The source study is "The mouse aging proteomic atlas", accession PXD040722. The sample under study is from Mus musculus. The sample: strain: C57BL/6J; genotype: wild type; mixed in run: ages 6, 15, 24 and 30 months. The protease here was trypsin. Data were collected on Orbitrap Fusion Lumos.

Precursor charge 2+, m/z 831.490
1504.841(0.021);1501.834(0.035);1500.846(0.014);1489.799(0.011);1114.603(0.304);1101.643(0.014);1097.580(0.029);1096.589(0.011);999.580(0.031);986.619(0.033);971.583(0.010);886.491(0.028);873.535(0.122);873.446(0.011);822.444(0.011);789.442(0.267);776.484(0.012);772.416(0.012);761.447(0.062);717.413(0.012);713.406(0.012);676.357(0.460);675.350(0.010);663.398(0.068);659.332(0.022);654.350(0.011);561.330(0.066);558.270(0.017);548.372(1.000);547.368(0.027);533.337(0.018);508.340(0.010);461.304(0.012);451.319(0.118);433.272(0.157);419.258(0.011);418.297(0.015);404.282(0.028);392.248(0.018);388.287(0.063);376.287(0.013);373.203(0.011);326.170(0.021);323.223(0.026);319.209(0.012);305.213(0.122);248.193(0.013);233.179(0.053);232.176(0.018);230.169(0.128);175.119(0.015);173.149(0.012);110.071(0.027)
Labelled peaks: 451.32 [y1], 548.37 [y2], 663.40 [y3], 776.48 [y4], 873.54 [y5], 986.62 [y6], 1101.64 [y7], 433.27 [b1], 561.33 [b2], 676.36 [b3], 789.44 [b4], 886.49 [b5], 999.58 [b6], 1114.60 [b7], 659.33 [b3-NH3], 772.42 [b4-NH3], 1096.59 [b7-H2O], 1097.58 [b7-NH3], 533.34 [a2], 761.45 [a4], 971.58 [a6], 326.17 [DLP internal], 305.21 [whole tag]
Top candidate: [+304.2071]-QQDLPLDPK[+304.2071] (confidence 99%)
Mods: a TMTpro tag on the N-terminus and a TMTpro tag on K9
Molecular formula: C62[13C]14H126N14[15N]4O22
Calculated mass: 1660.9645 Da
Explained intensity: 81%
Cleavages seen: 8 of 8
From protein: WD repeat-containing protein 81 (Wdr81, Q5ND34)
Protein's organism: Mus musculus